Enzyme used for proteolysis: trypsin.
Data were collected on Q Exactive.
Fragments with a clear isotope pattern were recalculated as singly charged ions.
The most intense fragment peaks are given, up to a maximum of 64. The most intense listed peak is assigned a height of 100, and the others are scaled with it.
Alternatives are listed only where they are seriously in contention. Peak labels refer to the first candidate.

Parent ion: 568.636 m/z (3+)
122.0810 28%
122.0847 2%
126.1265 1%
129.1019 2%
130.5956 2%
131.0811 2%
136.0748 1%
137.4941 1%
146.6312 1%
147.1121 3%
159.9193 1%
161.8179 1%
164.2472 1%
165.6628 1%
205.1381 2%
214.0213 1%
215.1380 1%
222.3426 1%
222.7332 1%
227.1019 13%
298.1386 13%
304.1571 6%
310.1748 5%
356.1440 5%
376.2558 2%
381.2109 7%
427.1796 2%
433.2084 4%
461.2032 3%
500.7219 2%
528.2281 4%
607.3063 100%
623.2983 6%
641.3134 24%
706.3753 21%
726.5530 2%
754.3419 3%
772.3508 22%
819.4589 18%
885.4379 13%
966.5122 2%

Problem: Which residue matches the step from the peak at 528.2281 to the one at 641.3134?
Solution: Measured gap 113.0853 versus residue mass 113.0841: a match to leucine or isoleucine (L/I).

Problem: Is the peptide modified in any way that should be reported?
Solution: Nope.

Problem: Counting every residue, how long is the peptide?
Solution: Peptide length = 15 residues.

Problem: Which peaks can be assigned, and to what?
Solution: y1-H2O at 129.1019, imm(Y) at 136.0748, y1 at 147.1121, int PE at 227.1019, int PEA at 298.1386, y5++ at 304.1571, y2 at 310.1748, int PEE at 356.1440, y3 at 381.2109, int PEEA at 427.1796, int PEAY at 461.2032, b5 at 528.2281, y5 at 607.3063, b6-H2O at 623.2983, b6 at 641.3134, y6 at 706.3753, b7-H2O at 754.3419, b7 at 772.3508, y7 at 819.4589, b8 at 885.4379

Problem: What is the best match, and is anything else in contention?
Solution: TPEEALMILVPEAYK
Chance of being right: 0.99
Lower-ranked matches: none

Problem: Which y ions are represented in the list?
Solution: y1, y2, y3, y5, y6 and y7.